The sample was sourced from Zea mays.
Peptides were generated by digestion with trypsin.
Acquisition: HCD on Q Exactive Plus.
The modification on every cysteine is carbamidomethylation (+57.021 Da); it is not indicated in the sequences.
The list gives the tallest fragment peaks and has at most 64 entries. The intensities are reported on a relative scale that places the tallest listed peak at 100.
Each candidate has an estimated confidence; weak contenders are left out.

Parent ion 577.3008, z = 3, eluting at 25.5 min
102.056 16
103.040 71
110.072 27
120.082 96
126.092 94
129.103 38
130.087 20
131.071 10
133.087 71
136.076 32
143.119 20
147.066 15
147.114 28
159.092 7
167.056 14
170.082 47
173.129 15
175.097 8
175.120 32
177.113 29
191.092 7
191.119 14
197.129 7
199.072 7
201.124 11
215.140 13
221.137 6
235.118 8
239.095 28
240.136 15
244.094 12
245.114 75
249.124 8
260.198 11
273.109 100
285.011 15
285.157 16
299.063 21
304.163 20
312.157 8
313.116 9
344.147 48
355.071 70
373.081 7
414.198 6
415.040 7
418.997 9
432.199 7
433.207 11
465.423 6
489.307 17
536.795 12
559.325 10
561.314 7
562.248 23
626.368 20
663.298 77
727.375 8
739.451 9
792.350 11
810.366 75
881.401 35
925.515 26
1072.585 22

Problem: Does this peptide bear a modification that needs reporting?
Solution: Yes, the peptide bears malonylation on K1.

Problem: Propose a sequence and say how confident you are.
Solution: K(mal)NESIFGELHTQIK
Match confidence: 98%
Also possible: none

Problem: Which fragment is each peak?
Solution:
147.114  y1
260.198  y2
489.307  y4
626.368  y5
739.451  y6
925.515  y8
1072.585  y9
536.795  y9^2
129.103  y1-H2O
130.087  y1-NH3
102.056  E immonium
110.072  H immonium
120.082  F immonium

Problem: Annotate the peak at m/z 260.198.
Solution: That peak, m/z 260.198, is y2: the last 2 residues (IK), charge 1+.